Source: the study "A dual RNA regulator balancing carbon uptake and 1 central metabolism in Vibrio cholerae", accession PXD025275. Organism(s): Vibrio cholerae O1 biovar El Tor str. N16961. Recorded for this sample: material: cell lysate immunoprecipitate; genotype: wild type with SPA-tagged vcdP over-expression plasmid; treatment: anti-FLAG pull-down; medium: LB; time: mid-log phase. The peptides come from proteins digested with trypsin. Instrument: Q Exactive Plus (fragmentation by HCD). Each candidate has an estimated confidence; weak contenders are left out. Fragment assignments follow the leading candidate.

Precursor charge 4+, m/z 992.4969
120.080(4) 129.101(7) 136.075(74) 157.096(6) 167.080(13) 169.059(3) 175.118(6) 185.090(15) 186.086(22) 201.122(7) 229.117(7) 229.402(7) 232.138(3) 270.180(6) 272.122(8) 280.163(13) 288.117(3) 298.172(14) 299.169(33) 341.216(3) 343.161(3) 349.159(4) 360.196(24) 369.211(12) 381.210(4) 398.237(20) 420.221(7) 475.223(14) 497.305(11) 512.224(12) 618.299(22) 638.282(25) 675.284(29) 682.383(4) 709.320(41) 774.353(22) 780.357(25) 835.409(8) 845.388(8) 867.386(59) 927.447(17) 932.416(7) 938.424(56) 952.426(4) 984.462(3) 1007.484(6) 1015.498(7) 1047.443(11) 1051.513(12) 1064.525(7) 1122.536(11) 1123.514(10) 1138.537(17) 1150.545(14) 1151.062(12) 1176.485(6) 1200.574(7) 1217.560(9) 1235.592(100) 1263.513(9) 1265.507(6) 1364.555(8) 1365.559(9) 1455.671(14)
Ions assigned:
175.12: y(1)+ +R
232.14: y(2)+ +G
360.20: y(3)+ +Q
475.22: y(4)+ +D
638.28: y(5)+ +Y
709.32: y(6)+ +A
780.36: y(7)+ +A
867.39: y(8)+ +S
938.42: y(9)+ +A
1051.51: y(10)+ +L
1138.54: y(11)+ +S
1235.59: y(12)+ +P
618.30: y(12)++
1455.67: y(14)+ +GY
186.09: b(2)+ +GQ
299.17: b(3)+ +L
398.24: b(4)+ +V
497.31: b(5)+ +V
682.38: b(7)+ +NA
169.06: b(2)-NH3+
381.21: b(4)-NH3+
129.10: int. VG-CO
157.10: int. VG
167.08: int. PS-H2O
185.09: int. PS
201.12: int. SL
229.12: int. VE
270.18: int. VIG
272.12: int. VGD
280.16: int. PSL-H2O
298.17: int. PSL
341.22: int. QLV
343.16: int. AVGD
369.21: int. PSLA
136.08: Y immonium
Hits:
- GQLVVNANYQTQVEHIYAVGDVIGYPSLASAAYDQGR 0.99
Modified residues: none
Intensity explained: 72%
Backbone bonds with an ion: 18 of 36
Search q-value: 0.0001
Stretches of unproven order: G1-Q2, N6-A7, N8-I23, G24-Y25